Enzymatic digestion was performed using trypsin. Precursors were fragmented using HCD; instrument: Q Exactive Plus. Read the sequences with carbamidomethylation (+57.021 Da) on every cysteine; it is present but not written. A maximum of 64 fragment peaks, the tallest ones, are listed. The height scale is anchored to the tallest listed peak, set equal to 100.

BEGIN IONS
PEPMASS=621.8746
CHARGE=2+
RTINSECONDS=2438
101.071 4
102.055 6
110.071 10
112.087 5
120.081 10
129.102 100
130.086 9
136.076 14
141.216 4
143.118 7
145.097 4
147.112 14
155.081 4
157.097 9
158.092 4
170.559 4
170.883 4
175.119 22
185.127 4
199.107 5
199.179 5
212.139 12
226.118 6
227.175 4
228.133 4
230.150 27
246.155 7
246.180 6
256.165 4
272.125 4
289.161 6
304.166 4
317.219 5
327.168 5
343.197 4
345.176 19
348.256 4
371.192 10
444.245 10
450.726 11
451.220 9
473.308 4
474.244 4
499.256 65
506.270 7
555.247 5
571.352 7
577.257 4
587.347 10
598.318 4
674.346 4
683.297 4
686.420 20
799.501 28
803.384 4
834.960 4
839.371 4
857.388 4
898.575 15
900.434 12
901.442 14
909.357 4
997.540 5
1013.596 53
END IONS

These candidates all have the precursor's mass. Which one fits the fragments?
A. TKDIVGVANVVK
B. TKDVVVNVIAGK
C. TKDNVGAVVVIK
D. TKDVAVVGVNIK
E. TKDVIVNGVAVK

E = TKDVIVNGVAVK. Match counts for b and y ions: 8 for A, 8 for B, 6 for C, 9 for D and 13 for E.

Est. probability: 0.99
Fragment ions: 129.102 [y1-18]; 130.086 [y1-17]; 147.112 [y1]; 212.139 [b2-18]; 228.133 [GVA internal]; 230.150 [b2]; 246.180 [y2]; 317.219 [y3]; 327.168 [b3-18]; 343.197 [KDV internal]; 345.176 [b3]; 444.245 [b4]; 473.308 [y5]; 571.352 [y11^2+]; 587.347 [y6]; 686.420 [y7]; 799.501 [y8]; 898.575 [y9]; 1013.596 [y10]